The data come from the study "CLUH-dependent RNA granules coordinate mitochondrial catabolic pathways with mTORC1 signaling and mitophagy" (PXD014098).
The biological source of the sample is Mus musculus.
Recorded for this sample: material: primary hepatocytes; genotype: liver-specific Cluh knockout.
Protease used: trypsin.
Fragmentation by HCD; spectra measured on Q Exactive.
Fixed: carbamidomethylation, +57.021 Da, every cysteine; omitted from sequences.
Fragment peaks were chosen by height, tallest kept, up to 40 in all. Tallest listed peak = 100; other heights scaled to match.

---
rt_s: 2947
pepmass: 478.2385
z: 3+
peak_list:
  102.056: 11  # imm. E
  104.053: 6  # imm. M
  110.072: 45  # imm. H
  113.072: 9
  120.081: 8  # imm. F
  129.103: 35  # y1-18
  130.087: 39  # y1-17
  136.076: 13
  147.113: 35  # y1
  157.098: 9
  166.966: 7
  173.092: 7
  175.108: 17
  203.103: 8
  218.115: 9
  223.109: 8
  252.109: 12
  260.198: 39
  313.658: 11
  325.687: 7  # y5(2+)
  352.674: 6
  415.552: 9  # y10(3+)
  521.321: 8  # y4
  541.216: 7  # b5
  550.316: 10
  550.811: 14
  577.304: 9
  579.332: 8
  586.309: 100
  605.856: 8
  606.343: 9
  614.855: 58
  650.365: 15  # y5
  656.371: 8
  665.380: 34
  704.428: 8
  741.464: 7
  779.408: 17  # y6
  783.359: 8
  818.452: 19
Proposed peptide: GMHQSIEEFRAK
Assignment confidence: very likely, 90%
Close rivals: none close
Modifications: none; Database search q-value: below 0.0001; Source protein: Plectin (Plec, Q9QXS1); Taxon: Mus musculus; Measured neutral mass: 1431.694 Da; Residues the ladder does not order: G1-M2, H3-S5, F9-A11